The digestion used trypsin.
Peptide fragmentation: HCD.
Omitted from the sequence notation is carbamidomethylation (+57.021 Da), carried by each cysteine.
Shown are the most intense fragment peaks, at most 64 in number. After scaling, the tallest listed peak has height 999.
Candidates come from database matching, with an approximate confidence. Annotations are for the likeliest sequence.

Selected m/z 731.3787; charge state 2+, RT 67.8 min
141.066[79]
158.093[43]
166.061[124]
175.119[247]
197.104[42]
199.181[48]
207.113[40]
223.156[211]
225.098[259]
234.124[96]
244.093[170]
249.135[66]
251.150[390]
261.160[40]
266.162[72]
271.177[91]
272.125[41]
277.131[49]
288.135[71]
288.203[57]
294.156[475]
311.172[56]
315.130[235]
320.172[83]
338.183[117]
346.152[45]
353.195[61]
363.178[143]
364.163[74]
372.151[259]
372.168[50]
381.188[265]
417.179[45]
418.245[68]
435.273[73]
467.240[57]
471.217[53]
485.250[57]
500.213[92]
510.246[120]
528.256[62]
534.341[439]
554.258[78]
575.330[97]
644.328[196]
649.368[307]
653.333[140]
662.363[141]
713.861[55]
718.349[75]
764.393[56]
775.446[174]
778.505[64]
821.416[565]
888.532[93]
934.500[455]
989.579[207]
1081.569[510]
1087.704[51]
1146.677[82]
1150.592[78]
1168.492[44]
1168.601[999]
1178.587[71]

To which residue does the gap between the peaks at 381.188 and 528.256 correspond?
A residue mass of 147.068, that of phenylalanine (F), matches the observed gap of 147.068.

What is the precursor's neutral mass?
First m/z − 1.00728, then × 2: 1460.743 Da.

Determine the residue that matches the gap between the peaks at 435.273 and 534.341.
The peaks are 99.068 apart, matching valine (V) with residue mass 99.068.

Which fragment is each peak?
y1 +R	175.12
y2 +L	288.20
y3 +F	435.27
y4 +V	534.34
y5 +D	649.37
y6 +D	764.39
y7 +G	821.42
y8 +L	934.50
y9 +F	1081.57
y10 +S	1168.60
y11^2+ +H	653.33
b2 +[Carbamyl]-LH	294.16
b3 +S	381.19
b4 +F	528.26
b11^2+	644.33
y1-NH3	158.09
y2-NH3	271.18
y3-NH3	418.25
y10-H2O	1150.59
b3-H2O	363.18
b4-H2O	510.25
a2	266.16
a3	353.20
internal-HS-CO	197.10
internal-HS	225.10
internal-FL	261.16
internal-HSF	372.17
internal-HSFL	485.25

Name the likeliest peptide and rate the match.
[Carbamyl]-LHSFLGDDVFLR
Assignment confidence: near certain, 99%

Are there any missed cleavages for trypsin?
No missed sites.

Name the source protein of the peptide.
Glycogen phosphorylase, liver form (PYGL, P06737), residues 522 to 533.

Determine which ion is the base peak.
Ion: y10. m/z: 1168.601. Corresponds to the last 10 residues (SFLGDDVFLR), charge 1+.

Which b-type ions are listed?
b2, b3, b4 and b11.